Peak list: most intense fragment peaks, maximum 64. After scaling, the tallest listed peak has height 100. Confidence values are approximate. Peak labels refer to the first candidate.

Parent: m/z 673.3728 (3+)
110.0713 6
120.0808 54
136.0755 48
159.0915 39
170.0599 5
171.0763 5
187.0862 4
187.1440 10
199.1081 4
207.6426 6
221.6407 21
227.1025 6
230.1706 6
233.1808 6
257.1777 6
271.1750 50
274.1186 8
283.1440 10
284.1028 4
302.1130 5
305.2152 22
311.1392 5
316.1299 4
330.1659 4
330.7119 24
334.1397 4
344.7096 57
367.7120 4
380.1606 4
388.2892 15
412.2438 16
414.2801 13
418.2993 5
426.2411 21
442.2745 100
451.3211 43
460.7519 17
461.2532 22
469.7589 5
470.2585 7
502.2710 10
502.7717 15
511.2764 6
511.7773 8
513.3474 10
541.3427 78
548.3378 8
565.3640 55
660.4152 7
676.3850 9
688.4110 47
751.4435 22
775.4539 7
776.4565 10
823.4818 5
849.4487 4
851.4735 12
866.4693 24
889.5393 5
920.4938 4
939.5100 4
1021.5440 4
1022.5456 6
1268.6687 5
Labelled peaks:
| m/z | ion |
|---|---|
| 451.3211 | y1+ |
| 565.3640 | y2+ |
| 751.4435 | y3+ |
| 866.4693 | y4+ |
| 442.2745 | b1+ |
| 221.6407 | b1++ |
| 541.3427 | b2+ |
| 271.1750 | b2++ |
| 688.4110 | b3+ |
| 344.7096 | b3++ |
| 851.4735 | b4+ |
| 426.2411 | b4++ |
| 469.7589 | b5++ |
| 548.3378 | y2-NH3+ |
| 367.7120 | y3-NH3++ |
| 849.4487 | y4-NH3+ |
| 920.4938 | b5-H2O+ |
| 460.7519 | b5-H2O++ |
| 1021.5440 | b6-H2O+ |
| 511.2764 | b6-H2O++ |
| 414.2801 | a1+ |
| 513.3474 | a2+ |
| 660.4152 | a3+ |
| 823.4818 | a4+ |
| 274.1186 | int DW-CO |
| 283.1440 | int FY-CO |
| 302.1130 | int DW |
| 311.1392 | int FY |
| 330.1659 | int TID |
| 110.0713 | imm(H) |
| 120.0808 | imm(F) |
| 136.0755 | imm(Y) |
| 159.0915 | imm(W) |
| 305.2152 | intact tag |
Assignment: (+304.21)-HVFYSTIDWNK(+304.21)
How sure: 99%
Modifications: a TMTpro tag on the N-terminus and a TMTpro tag on K11 | Calculated mass: 2017.0918 Da | Error: +2.3 ppm | Bond coverage: 9 of 10 | Protein match: Ribosomal protein S6 kinase alpha-1 (RPS6KA1, Q15418) | Location: 318-328 | Species: Homo sapiens | Order not fixed by the main ion series: T6-I7

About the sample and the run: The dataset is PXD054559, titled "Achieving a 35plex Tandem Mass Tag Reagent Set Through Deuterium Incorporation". The sample was prepared from Homo sapiens. Sample conditions: material: cells. Digestion of the proteins employed trypsin. Peptides were fragmented with HCD.